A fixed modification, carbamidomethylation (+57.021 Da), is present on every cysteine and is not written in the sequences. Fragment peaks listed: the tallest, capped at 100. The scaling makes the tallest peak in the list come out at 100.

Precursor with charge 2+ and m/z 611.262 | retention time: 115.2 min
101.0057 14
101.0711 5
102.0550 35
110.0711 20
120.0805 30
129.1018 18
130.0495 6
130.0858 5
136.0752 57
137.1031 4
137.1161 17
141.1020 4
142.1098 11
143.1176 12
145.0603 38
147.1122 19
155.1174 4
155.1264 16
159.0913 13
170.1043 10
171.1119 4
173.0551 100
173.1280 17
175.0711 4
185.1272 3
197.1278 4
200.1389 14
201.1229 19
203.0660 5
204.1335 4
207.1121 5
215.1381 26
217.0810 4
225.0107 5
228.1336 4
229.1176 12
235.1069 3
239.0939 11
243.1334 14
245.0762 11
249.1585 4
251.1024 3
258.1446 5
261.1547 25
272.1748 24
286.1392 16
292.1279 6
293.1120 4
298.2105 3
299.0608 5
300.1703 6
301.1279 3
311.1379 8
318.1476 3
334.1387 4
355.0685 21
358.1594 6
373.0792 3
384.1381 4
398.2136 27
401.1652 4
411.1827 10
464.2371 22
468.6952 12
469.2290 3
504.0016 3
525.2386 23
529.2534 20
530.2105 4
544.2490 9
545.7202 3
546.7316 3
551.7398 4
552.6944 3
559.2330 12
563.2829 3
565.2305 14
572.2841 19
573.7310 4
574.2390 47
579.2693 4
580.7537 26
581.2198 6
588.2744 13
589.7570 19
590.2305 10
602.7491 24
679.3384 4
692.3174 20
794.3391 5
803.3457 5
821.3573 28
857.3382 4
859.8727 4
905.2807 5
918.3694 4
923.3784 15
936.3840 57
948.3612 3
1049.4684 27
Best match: (+43.01)-ELDEYMHGGK
Probability: 0.99
Other contenders: none
PTMs: carbamylation on the N-terminus | Source protein: Phosphorylated adapter RNA export protein (PHAX, Q9H814) | Location: 174-183 | Organism: Homo sapiens
Peak identities:
  147.1122 y(1) +K
  204.1335 y(2) +G
  261.1547 y(3) +G
  398.2136 y(4) +H
  529.2534 y(5) +M
  692.3174 y(6) +Y
  821.3573 y(7) +E
  411.1827 y(7)^2
  936.3840 y(8) +D
  468.6952 y(8)^2
  1049.4684 y(9) +L
  525.2386 y(9)^2
  173.0551 b(1) +(+43.01)-E
  286.1392 b(2) +L
  401.1652 b(3) +D
  530.2105 b(4) +E
  129.1018 y(1)-H2O
  130.0858 y(1)-NH3
  803.3457 y(7)-H2O
  918.3694 y(8)-H2O
  145.0603 a(1)
  258.1446 a(2)
  602.7491 prec-NH3^2
  201.1229 internal LD-CO
  217.0810 internal DE-CO
  229.1176 internal LD
  245.0762 internal DE
  293.1120 internal EY
  358.1594 internal LDE
  102.0550 imm. E
  110.0711 imm. H
  136.0752 imm. Y

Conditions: Species sampled: Homo sapiens. SILAC-labelled rho0 and 143B.TK- cells mixed; proteome analysed unfractionated or pH-fractionated; peptides fractionated and TiO2-enriched for phosphopeptides; ubiquitin remnant enrichment; shotgun LC-MS/MS on Q Exactive. Proteins were digested with trypsin. Peptide fragmentation: HCD.